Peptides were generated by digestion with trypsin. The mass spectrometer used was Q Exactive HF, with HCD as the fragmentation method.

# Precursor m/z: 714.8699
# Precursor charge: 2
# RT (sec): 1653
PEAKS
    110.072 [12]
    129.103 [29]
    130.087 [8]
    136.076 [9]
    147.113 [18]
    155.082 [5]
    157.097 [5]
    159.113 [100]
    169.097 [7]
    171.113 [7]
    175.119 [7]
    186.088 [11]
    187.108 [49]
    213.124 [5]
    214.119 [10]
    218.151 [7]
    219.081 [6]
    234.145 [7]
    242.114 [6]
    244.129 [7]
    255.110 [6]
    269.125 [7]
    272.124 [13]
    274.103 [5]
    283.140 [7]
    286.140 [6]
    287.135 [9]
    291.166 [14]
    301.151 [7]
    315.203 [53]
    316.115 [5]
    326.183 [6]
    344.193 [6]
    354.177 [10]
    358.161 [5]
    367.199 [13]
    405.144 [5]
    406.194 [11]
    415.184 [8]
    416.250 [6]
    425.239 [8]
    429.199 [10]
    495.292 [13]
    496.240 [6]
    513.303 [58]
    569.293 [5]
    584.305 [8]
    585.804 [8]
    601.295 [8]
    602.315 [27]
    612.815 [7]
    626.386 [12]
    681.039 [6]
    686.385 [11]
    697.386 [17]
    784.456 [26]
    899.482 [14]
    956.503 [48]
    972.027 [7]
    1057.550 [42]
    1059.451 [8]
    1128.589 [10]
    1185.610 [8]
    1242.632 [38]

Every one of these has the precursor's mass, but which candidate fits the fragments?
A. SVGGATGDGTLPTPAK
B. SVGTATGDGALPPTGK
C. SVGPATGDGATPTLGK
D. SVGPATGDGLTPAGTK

Option A. Count of matched b and y ions: 16 for A, 5 for B, 5 for C and 5 for D.

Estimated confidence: 99%
Ion assignments: 159.113 = a2 | 513.303 = y5 | 315.203 = y3 | 187.108 = b2 | 956.503 = y10 | 1057.550 = y11 | 1242.632 = y14 | 129.103 = y1-18 | 784.456 = y8 | 147.113 = y1 | 899.482 = y9 | 367.199 = int(PTPA) | 495.292 = y5-18 | 626.386 = y6 | 186.088 = int(GGA) | 354.177 = b5-18 | 214.119 = int(VGG) | 1128.589 = y12 | 287.135 = int(GGAT) | 1185.610 = y13 | 584.305 = y13-18(2+) | 130.087 = y1-17 | 283.140 = b4-18 | 301.151 = b4 | 169.097 = b2-18 | 218.151 = y2 | 612.815 = y14-18(2+) | 244.129 = b3 | 416.250 = y4 | 157.097 = int(VG) | 274.103 = int(TGD)